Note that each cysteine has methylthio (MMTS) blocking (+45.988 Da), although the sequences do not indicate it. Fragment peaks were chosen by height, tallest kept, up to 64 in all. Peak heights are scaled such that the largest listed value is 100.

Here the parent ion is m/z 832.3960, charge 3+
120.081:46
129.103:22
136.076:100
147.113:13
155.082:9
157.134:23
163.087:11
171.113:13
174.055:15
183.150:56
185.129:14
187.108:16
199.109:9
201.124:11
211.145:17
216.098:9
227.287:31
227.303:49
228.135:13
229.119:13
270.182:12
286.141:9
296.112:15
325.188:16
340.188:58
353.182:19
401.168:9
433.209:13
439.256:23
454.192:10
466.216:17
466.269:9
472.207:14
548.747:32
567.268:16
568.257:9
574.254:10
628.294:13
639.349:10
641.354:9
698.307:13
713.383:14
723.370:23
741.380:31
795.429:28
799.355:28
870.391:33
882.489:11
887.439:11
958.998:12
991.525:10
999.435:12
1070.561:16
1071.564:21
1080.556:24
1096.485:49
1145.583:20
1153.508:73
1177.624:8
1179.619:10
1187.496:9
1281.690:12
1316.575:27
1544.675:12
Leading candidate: ALGDDIGVPIEVYGPEATMTGICK
ID confidence: 90%
Also possible: none
Mods: only the fixed ones | Elemental formula: C108H175N25O36S3 | Explained intensity: 66% | Bond coverage: 16 of 23 | Order taken from the database: A1-L2, G3-D5, I6-V8, P9-I10, G21-I22
Peak labels: 147.113 = y1+; 296.112 = y2+; 466.216 = y4+; 567.268 = y5+; 698.307 = y6+; 799.355 = y7+; 870.391 = y8+; 999.435 = y9+; 1096.485 = y10+; 548.747 = y10++; 1153.508 = y11+; 1316.575 = y12+; 1544.675 = y14+; 185.129 = b2+; 472.207 = b5+; 741.380 = b8+; 1080.556 = b11+; 1179.619 = b12+; 129.103 = y1-H2O+; 568.257 = y11-H2O++; 454.192 = b5-H2O+; 723.370 = b8-H2O+; 157.134 = a2+; 713.383 = a8+; 155.082 = int GP; 171.113 = int LG; 183.150 = int PI-CO; 201.124 = int DI-CO; 211.145 = int PI; 229.119 = int DI; 270.182 = int IGV; 286.141 = int LGD; 340.188 = int PIE; 401.168 = int LGDD; 439.256 = int VPIE; 136.076 = imm. Y

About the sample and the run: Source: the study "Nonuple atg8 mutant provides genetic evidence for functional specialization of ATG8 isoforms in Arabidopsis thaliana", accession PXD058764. Organism of origin: Arabidopsis thaliana. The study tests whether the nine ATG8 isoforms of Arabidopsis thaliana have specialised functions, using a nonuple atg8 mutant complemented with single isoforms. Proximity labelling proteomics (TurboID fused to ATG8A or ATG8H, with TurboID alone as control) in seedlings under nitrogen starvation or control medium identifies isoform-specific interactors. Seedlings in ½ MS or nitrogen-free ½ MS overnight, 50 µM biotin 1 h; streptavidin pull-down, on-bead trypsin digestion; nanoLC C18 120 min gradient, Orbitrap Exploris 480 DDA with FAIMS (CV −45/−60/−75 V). Sample conditions: strain: Col-0; material: seedlings, 7-day-old; extract: streptavidin pull-down of biotinylated proteins, on-bead trypsin digest. The proteins were cleaved with trypsin. Tandem mass spectra were obtained on Orbitrap Exploris 480 by means of HCD fragmentation.